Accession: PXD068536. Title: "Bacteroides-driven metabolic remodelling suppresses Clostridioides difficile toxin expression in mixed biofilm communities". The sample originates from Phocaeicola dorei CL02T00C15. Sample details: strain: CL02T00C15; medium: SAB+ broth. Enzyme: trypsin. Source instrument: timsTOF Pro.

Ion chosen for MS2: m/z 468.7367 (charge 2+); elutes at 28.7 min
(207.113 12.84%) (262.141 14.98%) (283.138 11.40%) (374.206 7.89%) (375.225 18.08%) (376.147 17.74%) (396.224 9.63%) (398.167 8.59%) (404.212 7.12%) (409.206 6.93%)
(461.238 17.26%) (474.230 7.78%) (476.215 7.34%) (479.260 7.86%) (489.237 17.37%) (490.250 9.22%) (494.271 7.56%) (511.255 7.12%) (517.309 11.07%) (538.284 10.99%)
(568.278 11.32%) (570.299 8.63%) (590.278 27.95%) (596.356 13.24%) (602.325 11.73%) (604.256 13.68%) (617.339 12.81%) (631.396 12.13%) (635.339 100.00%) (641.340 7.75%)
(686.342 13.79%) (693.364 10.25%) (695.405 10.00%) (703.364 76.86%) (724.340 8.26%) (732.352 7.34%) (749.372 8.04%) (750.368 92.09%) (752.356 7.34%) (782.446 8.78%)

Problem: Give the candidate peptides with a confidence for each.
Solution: SVDPYLDK - very strong

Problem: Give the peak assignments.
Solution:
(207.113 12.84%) [unknown] (262.141 14.98%) [y_2] (283.138 11.40%) [unknown] (374.206 7.89%) [internal PYL] (375.225 18.08%) [y_3] (376.147 17.74%) [unknown] (396.224 9.63%) [unknown] (398.167 8.59%) [unknown] (404.212 7.12%) [unknown] (409.206 6.93%) [unknown]
(461.238 17.26%) [unknown] (474.230 7.78%) [unknown] (476.215 7.34%) [unknown] (479.260 7.86%) [unknown] (489.237 17.37%) [internal DPYL] (490.250 9.22%) [unknown] (494.271 7.56%) [unknown] (511.255 7.12%) [unknown] (517.309 11.07%) [unknown] (538.284 10.99%) [y_4]
(568.278 11.32%) [unknown] (570.299 8.63%) [unknown] (590.278 27.95%) [unknown] (596.356 13.24%) [unknown] (602.325 11.73%) [unknown] (604.256 13.68%) [unknown] (617.339 12.81%) [y_5-H2O] (631.396 12.13%) [unknown] (635.339 100.00%) [y_5] (641.340 7.75%) [unknown]
(686.342 13.79%) [unknown] (693.364 10.25%) [unknown] (695.405 10.00%) [unknown] (703.364 76.86%) [unknown] (724.340 8.26%) [unknown] (732.352 7.34%) [y_6-H2O] (749.372 8.04%) [unknown] (750.368 92.09%) [y_6] (752.356 7.34%) [unknown] (782.446 8.78%) [unknown]